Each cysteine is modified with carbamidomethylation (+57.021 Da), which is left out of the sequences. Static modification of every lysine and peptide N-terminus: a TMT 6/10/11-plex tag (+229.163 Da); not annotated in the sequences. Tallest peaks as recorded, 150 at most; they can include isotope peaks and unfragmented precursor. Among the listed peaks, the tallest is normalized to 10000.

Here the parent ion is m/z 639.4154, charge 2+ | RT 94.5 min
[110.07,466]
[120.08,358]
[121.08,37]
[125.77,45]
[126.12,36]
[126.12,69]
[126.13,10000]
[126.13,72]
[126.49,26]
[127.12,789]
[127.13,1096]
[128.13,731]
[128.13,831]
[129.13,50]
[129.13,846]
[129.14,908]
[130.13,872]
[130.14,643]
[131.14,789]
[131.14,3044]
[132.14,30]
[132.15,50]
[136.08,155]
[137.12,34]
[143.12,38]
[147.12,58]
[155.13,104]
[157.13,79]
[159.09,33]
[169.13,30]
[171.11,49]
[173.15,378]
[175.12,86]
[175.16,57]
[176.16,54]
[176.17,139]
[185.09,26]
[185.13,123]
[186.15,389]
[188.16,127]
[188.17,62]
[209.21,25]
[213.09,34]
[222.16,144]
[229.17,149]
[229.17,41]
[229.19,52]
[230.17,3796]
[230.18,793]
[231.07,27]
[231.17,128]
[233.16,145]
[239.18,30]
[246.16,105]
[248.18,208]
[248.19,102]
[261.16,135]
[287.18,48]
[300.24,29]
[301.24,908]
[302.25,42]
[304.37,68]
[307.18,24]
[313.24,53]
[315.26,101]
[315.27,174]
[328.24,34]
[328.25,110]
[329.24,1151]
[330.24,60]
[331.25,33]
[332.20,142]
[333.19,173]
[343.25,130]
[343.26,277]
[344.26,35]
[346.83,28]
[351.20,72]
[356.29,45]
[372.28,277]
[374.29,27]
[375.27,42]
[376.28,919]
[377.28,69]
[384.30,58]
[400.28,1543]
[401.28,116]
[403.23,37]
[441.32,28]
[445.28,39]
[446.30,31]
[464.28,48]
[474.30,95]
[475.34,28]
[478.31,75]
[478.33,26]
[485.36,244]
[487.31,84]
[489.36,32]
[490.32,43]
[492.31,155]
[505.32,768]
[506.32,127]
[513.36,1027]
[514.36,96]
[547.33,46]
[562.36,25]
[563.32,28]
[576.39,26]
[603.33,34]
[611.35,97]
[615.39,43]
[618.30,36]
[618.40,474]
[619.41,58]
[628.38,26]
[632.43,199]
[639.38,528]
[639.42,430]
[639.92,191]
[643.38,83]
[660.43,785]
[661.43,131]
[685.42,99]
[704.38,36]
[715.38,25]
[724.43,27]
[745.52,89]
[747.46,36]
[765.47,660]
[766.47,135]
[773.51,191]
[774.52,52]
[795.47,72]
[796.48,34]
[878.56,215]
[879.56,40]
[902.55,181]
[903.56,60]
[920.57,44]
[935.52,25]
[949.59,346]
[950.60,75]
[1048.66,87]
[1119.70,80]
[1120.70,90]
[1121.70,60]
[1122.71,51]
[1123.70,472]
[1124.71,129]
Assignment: VAIFIEK
Assignment confidence: 99%
Mods: only the fixed ones; Intensity explained: 82%; Bonds covered: 6 of 6
Matched peaks: 126.13 tag reporter | 230.17 whole tag | 131.14 tag reporter | 400.28 b2 | 329.24 b1 | 127.13 tag reporter | 513.36 b3 | 376.28 y1 | 129.14 tag reporter | 301.24 a1 | 130.13 tag reporter | 129.13 tag reporter | 128.13 tag reporter | 131.14 tag reporter | 127.12 tag reporter | 660.43 b4 | 505.32 y2 | 128.13 tag reporter | 765.47 y4 | 130.14 tag reporter | 618.40 y3 | 639.42 prec(2+) | 120.08 Imm-F | 949.59 y6 | 372.28 a2 | 485.36 a3 | 878.56 y5 | 632.43 a4 | 639.92 prec(2+)+i | 773.51 b5 | 902.55 b6 | 233.16 internal IF-28 | 332.20 internal AIF | 261.16 internal IF | 766.47 y4+i | 661.43 b4+i | 231.17 whole tag+i | 506.32 y2+i | 185.13 internal AI | 401.28 b2+i | 514.36 b3+i | 745.52 a5 | 487.31 y2-18 | 157.13 internal AI-28 | 950.60 y6+i | 126.13 tag reporter | 126.12 tag reporter | 377.28 y1+i | 330.24 b1+i | 903.56 b6+i | 619.41 y3+i | 774.52 b5+i | 132.15 tag reporter+i | 129.13 tag reporter | 302.25 a1+i | 879.56 y5+i | 445.28 internal AIFI | 121.08 Imm-F+i | 126.12 tag reporter | 747.46 y4-18 | 132.14 tag reporter+i

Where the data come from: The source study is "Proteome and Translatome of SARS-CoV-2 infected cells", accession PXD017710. The material is from Homo sapiens. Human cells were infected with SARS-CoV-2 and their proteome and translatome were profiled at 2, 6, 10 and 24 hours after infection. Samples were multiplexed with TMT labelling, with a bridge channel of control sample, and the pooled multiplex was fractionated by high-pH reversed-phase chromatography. Sample conditions: run type: fraction series; material: cells; fraction: 6. The proteins underwent trypsin digestion. Data were collected with HCD fragmentation on Q Exactive HF.